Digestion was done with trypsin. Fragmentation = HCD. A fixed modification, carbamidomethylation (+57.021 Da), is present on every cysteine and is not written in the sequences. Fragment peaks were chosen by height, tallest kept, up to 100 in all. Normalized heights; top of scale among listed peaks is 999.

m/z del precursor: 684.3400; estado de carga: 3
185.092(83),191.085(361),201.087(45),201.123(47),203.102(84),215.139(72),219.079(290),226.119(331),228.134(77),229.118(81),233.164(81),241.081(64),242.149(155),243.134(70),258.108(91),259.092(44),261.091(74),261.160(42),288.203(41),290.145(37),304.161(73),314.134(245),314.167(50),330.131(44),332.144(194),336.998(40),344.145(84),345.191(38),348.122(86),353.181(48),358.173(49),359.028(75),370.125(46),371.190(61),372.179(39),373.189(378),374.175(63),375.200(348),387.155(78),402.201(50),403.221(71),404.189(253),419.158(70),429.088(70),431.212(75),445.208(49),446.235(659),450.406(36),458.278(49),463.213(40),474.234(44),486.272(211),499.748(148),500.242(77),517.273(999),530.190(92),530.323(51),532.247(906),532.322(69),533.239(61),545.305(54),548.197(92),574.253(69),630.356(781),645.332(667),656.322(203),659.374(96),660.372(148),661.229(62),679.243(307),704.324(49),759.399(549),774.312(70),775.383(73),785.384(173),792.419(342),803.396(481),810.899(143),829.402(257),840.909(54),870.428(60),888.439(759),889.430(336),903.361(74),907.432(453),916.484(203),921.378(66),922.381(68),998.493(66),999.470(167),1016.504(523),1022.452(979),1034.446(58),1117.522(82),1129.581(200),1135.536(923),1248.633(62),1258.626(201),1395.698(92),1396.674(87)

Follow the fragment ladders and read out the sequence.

The precursor at m/z 684.3400 with charge 3+ has a neutral mass of 2049.998 Da.

y series, reading in from the C-terminus, initial value water plus a proton (19.018):
y2 290.145: +271.127 = a gap consistent with D + R
y3 404.189: +114.044 = N
y4 532.247: +128.058 = Q
y5 645.332: +113.085 = L/I
y7 907.432: +262.100 = a gap consistent with D + F, or M + M
y8 1022.452: +115.020 = D
y9 1135.536: +113.084 = L/I
y10 1248.633: +113.097 = L/I
y11 1395.698: +147.065 = F
Last y ion to whole peptide (MH+): 655.31 = an open gap

b ladder as read from the N-terminus, with a proton (1.007) as the base:
b2 203.102: +202.095 = a gap consistent with A + M, or T + T
b3 332.144: +129.042 = maybe E
b4 431.212: +99.068 = V
b6 656.322: +225.110 = a gap consistent with P + Q
b7 803.396: +147.074 = F
b8 916.484: +113.088 = L/I

Together the steps give [202.095 Da][129.042 Da]V[225.110 Da]FLLD[262.100 Da]LQN[271.127 Da], with each open stretch written as its mass. L is written for L/I.

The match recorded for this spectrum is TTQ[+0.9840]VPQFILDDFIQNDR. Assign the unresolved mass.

- TT: calculated 202.095, observed 202.095
- Q[+0.9840]: calculated 129.043, observed 129.042
- PQ: calculated 225.111, observed 225.110
- DF: calculated 262.095, observed 262.100
- DR: calculated 271.128, observed 271.127
Calculated mass 2050.001 Da; observed 2049.998 Da.

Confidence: firm
Annotation: b2-18 185.092 | b2 203.102 | y2 290.145 | b3-18 314.134 | y5-18^2+ 314.167 | b3 332.144 | int LDD 344.145 | int PQF 373.189 | y3-17 387.155 | a4 403.221 | y3 404.189 | b4 431.212 | y7-18^2+ 445.208 | int PQFI 486.272 | y4 532.247 | y5 645.332 | b6 656.322 | y6-17 775.383 | b7-18 785.384 | b7 803.396 | y13^2+ 810.899 | y7-18 889.430 | y7 907.432 | b8 916.484 | y8 1022.452 | y9-18 1117.522 | y9 1135.536 | y10 1248.633 | y11 1395.698